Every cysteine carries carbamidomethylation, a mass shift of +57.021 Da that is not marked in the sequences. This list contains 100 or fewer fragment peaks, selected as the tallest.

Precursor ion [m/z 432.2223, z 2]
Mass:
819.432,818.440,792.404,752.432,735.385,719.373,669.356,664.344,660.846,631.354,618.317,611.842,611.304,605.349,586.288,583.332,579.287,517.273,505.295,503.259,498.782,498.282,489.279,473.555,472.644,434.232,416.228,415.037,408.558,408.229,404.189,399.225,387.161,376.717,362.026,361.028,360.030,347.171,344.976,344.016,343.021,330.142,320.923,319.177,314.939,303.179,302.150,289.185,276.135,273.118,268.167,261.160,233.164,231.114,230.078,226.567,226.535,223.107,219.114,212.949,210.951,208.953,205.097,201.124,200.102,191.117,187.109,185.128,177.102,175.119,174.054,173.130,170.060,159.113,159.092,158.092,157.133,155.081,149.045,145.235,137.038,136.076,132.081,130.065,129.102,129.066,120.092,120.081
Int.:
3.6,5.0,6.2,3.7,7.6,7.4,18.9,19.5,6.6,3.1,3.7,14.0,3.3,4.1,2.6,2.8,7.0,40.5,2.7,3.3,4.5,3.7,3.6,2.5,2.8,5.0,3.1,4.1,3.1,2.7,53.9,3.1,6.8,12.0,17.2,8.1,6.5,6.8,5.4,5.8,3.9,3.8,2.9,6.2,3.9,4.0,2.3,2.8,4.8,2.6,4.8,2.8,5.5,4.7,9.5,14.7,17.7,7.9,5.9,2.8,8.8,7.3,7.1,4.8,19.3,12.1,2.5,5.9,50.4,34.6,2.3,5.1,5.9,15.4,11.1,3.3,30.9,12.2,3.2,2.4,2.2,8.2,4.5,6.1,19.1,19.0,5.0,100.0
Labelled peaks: {"175.119": "y1 +R", "404.189": "y4 +GGD", "664.344": "y6 +FL", "735.385": "y7 +A", "792.404": "y8 +G", "129.066": "b2 +AG", "200.102": "b3 +A", "347.171": "b4 +F", "517.273": "b6 +LG", "158.092": "y1-NH3", "273.118": "y2-NH3", "330.142": "y3-NH3", "387.161": "y4-NH3", "319.177": "a4", "489.279": "a6", "230.078": "int(GGD)", "276.135": "int(GAF)", "120.081": "imm(F)"}
Potential peptides:
1) AGAFLGGDR, 99%
Calculated mass: 862.4297 Da; Precursor error: +0.4 ppm; Measured neutral mass: 862.430 Da

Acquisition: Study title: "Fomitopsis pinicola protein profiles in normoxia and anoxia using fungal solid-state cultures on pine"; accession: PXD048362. Source organism: Fomitopsis pinicola. Protease used: trypsin. Note that the instrument was Orbitrap Exploris 480.